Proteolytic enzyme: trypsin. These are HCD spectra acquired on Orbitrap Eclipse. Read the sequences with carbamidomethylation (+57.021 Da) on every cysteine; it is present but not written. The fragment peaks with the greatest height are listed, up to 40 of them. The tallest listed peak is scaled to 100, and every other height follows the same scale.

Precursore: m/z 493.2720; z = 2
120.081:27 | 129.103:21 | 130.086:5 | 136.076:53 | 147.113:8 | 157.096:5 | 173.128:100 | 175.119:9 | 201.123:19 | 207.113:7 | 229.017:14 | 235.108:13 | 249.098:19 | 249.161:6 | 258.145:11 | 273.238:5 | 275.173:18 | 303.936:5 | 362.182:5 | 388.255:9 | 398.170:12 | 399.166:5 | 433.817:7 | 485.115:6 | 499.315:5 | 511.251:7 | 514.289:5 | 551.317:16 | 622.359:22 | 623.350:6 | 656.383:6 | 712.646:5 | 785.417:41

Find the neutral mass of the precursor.
984.529 Da, calculated as (m/z − 1.00728) × 2.

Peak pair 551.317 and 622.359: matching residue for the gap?
Gap of 71.042 observed, consistent with residue mass 71.037 for alanine (A).

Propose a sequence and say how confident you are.
#1 SLYAYIQK (prob. 99%)

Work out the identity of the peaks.
129.103 (y1-H2O), 130.086 (y1-NH3), 136.076 (imm Y), 147.113 (y1), 173.128 (a2), 201.123 (b2), 207.113 (internal-YA-CO), 235.108 (internal-YA), 258.145 (y2-NH3), 275.173 (y2), 388.255 (y3), 398.170 (internal-YAY), 511.251 (internal-LYAY), 551.317 (y4), 622.359 (y5), 785.417 (y6)